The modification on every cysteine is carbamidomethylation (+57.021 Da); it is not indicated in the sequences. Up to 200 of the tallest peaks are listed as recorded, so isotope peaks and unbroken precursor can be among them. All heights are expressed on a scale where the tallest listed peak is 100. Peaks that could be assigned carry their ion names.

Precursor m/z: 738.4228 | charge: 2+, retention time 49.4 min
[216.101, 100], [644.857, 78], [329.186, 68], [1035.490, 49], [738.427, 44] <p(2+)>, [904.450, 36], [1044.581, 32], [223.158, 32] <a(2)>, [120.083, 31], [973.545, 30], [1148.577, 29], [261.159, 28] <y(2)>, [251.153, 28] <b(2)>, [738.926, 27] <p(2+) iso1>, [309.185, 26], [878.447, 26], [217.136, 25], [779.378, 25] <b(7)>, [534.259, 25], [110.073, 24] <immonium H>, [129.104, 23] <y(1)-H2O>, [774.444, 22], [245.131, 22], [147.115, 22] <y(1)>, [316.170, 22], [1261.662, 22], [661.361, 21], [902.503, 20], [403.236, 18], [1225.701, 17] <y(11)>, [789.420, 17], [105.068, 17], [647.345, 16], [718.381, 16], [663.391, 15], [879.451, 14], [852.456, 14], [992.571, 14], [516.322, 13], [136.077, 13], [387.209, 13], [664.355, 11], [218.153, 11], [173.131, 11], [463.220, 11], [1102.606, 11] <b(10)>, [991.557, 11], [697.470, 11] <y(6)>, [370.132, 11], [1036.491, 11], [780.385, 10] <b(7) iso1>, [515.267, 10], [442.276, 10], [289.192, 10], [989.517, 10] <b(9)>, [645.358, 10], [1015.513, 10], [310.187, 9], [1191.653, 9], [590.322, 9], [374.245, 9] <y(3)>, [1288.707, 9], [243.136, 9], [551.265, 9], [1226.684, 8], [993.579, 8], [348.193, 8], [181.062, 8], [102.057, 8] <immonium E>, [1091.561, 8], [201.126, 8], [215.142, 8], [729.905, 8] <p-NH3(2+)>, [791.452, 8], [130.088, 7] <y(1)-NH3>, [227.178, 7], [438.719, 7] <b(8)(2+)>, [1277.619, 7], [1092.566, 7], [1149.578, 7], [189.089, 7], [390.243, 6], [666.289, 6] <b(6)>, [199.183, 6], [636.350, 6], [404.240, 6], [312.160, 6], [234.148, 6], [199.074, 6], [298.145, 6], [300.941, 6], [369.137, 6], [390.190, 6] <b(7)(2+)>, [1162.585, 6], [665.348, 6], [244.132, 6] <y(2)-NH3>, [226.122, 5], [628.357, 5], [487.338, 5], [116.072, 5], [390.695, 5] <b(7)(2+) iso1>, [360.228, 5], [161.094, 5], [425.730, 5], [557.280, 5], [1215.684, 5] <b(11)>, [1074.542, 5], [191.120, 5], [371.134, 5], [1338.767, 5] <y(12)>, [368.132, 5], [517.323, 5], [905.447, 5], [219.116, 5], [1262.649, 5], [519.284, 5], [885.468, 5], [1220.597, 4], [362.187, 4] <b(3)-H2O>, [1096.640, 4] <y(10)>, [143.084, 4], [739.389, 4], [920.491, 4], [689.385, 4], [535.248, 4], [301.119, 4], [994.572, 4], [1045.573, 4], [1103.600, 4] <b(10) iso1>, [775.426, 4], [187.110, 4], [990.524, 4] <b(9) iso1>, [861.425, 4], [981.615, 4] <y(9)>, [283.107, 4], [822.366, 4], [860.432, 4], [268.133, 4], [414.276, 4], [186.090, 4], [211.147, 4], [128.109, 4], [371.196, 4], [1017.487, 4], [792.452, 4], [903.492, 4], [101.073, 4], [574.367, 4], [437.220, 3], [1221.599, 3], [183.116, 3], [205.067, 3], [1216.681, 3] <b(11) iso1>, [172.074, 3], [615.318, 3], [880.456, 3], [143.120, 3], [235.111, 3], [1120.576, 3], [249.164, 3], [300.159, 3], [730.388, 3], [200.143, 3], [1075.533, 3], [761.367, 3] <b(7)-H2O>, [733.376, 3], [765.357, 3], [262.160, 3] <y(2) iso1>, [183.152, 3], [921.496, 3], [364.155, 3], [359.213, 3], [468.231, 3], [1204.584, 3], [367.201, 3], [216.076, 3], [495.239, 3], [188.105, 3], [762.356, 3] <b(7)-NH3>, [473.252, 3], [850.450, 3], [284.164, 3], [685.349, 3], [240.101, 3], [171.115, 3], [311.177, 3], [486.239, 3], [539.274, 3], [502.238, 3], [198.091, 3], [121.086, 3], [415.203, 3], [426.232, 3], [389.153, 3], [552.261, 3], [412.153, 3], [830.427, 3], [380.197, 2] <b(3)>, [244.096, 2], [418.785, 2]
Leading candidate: HIEDGNLPLLINK
Confidence in the match: very high
Modified residues: none | Theoretical neutral mass: 1474.8144 Da | Precursor mass error: +11.3 ppm | Protein: Helix-turn-helix domain-containing protein (BN424_mp0015, A0A1Z5AWW9) | Position in protein: 50-62 | Observed mass: 1474.831 Da | Residues whose order the peaks leave open: G5-N6
Likely also present: LGEHNIDVLEGNEQFINAAK/3 at m/z 737.72, with 171.115 [b(2)]; 218.153 [y(2)]; 289.192 [y(3)]; 300.159 [b(3)]; 403.236 [y(4)]; 437.220 [b(4)]; 516.322 [y(5)]; 551.265 [b(5)]; 663.391 [y(6)]; 791.452 [y(7)]; 878.447 [b(8)]; 920.491 [y(8)]; 1091.561 [y(10)]; 1120.576 [b(10)]

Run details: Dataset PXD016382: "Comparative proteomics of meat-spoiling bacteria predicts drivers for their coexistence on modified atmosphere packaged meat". Conditions of this sample: material: bacterial cells; medium: meat simulation medium; time: exponential growth phase. Enzyme: trypsin. How were the spectra acquired? On Q Exactive HF-X, using HCD.